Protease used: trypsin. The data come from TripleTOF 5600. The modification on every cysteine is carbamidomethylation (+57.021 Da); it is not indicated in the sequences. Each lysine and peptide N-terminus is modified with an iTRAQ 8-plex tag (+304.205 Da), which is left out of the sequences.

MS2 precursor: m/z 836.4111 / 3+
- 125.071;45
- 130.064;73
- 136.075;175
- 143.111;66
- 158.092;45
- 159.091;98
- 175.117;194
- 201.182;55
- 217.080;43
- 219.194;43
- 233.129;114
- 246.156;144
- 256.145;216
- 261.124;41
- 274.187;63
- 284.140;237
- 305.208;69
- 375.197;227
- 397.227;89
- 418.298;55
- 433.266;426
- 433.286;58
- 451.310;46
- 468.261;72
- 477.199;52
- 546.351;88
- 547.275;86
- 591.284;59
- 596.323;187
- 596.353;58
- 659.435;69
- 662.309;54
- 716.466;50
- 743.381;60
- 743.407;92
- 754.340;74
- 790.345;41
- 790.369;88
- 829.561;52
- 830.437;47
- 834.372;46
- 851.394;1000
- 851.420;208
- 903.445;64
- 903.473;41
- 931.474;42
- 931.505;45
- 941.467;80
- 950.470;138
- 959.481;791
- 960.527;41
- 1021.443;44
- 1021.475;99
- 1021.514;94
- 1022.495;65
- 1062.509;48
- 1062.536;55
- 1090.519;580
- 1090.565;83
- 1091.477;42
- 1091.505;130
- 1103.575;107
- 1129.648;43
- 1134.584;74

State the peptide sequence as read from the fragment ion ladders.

Given a precursor m/z of 836.4111 and a charge of 3+, the neutral mass equals 2506.211 Da.

Stepping through the y ions from the C-terminus, beginning from water plus a proton (19.018):
y1 175.117: +156.099 = R
y2 246.156: +71.039 = A
y3 375.197: +129.041 = E
y5 591.284: +216.087 = perhaps D + T, or E + S (order unknown)
y6 754.340: +163.056 = Y
y7 851.394: +97.054 = P
y8 950.470: +99.076 = V
y9 1021.514: +71.044 = A
y10 1134.584: +113.070 = L/I
Subtract the last y ion from the whole peptide (MH+): 1372.63 = a gap, left open

b ladder, starting at 1.007 for a proton, read from the N-terminus:
b1 433.266: +432.259 = Q with the terminal +304.21
b3 743.407: +310.141 = perhaps F + Y (order unknown)
b4 830.437: +87.030 = S
b5 959.481: +129.044 = E
b6 1090.519: +131.038 = M

The complement of y 1134.584 lies 283.12 from b 1090.519: perhaps P + W (order unknown)

Reading, N- to C-terminus: Q[310.141]SEM[283.12]LAVPY[216.087]EAR (unresolved stretches are given as masses). L is written for L/I.

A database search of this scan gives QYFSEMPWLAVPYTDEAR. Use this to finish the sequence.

310.141 Da is YF, whose residues add up to 310.132.
283.12 Da is PW, whose residues add up to 283.132.
216.087 Da is TD, whose residues add up to 216.075.
Calculated mass 2506.215 Da; observed 2506.211 Da.

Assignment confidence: 99%
Ions assigned: 175.117 [y1] | 246.156 [y2] | 375.197 [y3] | 591.284 [y5] | 754.340 [y6] | 851.394 [y7] | 950.470 [y8] | 1021.514 [y9] | 1134.584 [y10] | 433.266 [b1] | 743.407 [b3] | 830.437 [b4] | 959.481 [b5] | 1090.519 [b6] | 158.092 [y1-NH3] | 834.372 [y7-NH3] | 941.467 [b5-H2O] | 217.080 [int SE] | 233.129 [int PY-CO] | 256.145 [int PW-CO] | 261.124 [int PY] | 284.140 [int PW] | 397.227 [int PWL] | 468.261 [int PWLA] | 477.199 [int PYTD] | 136.075 [Imm-Y] | 159.091 [Imm-W]